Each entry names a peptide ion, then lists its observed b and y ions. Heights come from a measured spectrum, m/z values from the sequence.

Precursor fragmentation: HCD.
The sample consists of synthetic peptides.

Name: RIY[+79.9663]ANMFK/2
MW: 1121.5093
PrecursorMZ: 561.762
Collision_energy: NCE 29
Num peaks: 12
147.11 42 y1
294.18 40 y2
349.65 7 b5^2
415.17 4 b6^2
425.22 6 y3
513.22 2 b3
539.26 2 y4
584.26 5 b4
698.30 71 b5
829.34 100 b6
966.42 2 y7
976.41 59 b7

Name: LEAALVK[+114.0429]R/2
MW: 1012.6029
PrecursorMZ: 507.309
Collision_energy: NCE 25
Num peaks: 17
175.12 5 y1
243.13 56 b2
314.17 21 b3
315.21 2 y4^2
350.73 1 y5^2
385.21 13 b4
386.25 10 y6^2
417.26 14 y2
450.77 4 y7^2
498.29 7 b5
516.33 33 y3
597.36 2 b6
629.41 35 y4
700.45 32 y5
771.48 100 y6
839.50 1 b7
900.53 12 y7

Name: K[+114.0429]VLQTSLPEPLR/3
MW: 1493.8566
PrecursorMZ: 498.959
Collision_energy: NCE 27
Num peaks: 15
175.12 1 y1
292.18 2 b4^2
306.18 43 y5^2
342.21 2 b2
362.72 3 y6^2
385.26 18 y3
455.30 3 b3
514.30 4 y4
583.36 4 b4
611.35 100 y5
684.40 4 b5
724.44 5 y6
771.44 18 b6
811.47 2 y7
884.52 8 b7

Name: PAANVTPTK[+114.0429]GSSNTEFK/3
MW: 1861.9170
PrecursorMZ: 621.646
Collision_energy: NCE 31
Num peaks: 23
147.11 38 y1
169.10 35 b2
240.13 25 b3
294.18 31 y2
354.18 33 b4
423.22 19 y3
453.25 42 b5
524.27 7 y4
554.29 48 b6
556.27 15 y9^2
606.80 8 y10^2
613.31 17 b12^2
638.31 6 y5
651.35 6 b7
655.32 80 y11^2
705.85 24 y12^2
725.35 15 y6
752.39 9 b8
812.38 30 y7
847.92 7 y15^2
869.40 100 y8
1111.54 12 y9
1309.64 26 y11

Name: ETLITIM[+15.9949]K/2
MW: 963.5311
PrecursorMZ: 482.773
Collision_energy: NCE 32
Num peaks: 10
147.11 8 y1
231.10 11 b2
294.15 45 y2
311.19 3 y5^2
344.18 4 b3
407.23 18 y3
508.28 100 y4
621.36 36 y5
734.45 15 y6
835.50 2 y7

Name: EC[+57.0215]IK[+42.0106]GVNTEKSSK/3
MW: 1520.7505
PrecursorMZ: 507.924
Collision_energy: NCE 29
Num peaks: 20
147.11 6 y1
234.14 3 y2
290.08 10 b2
321.18 7 y3
340.18 4 y6^2
397.21 18 y7^2
446.74 6 y8^2
449.27 6 y4
475.25 97 y9^2
560.30 100 y10^2
578.31 6 y5
616.85 44 y11^2
630.29 2 b5
679.36 12 y6
696.86 3 y12^2
729.36 1 b6
793.41 20 y7
892.47 3 y8
949.49 15 y9
1119.60 2 y10

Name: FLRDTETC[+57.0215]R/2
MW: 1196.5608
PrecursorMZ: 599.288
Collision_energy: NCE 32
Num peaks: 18
175.12 100 y1
261.16 33 b2
335.15 12 y2
381.69 4 b6^2
417.26 29 b3
432.22 7 b7^2
436.20 82 y3
469.21 28 y7^2
525.75 21 y8^2
532.29 65 b4
565.24 21 y4
633.34 11 b5
666.29 100 y5
762.38 79 b6
781.31 91 y6
863.43 38 b7
937.42 2 y7
1023.46 25 b8

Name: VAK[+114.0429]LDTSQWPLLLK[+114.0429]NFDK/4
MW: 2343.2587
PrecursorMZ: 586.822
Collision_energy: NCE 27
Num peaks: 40
147.11 5 y1
171.11 14 b2
262.14 5 y2
321.18 3 b5^2
371.71 3 b6^2
383.20 3 y5^2
401.24 4 y9^3
409.21 4 y3
413.25 10 b3
415.22 4 b7^2
439.74 9 y6^2
463.26 1 y10^3
479.25 4 b8^2
496.28 7 y7^2
523.25 17 y4
526.33 4 b4
552.82 3 y8^2
572.29 8 b9^2
601.35 100 y9^2
620.82 9 b10^2
641.36 9 b5
677.36 7 b11^2
694.39 60 y10^2
725.39 13 y16^3
733.90 4 b12^2
742.41 8 b6
749.07 6 y17^3
758.42 6 y11^2
765.39 29 y5
801.94 5 y12^2
829.44 7 b7
852.46 3 y13^2
878.47 33 y6
909.97 3 y14^2
957.50 18 b8
991.56 23 y7
1104.64 7 y8
1143.58 4 b9
1201.69 26 y9
1387.77 3 y10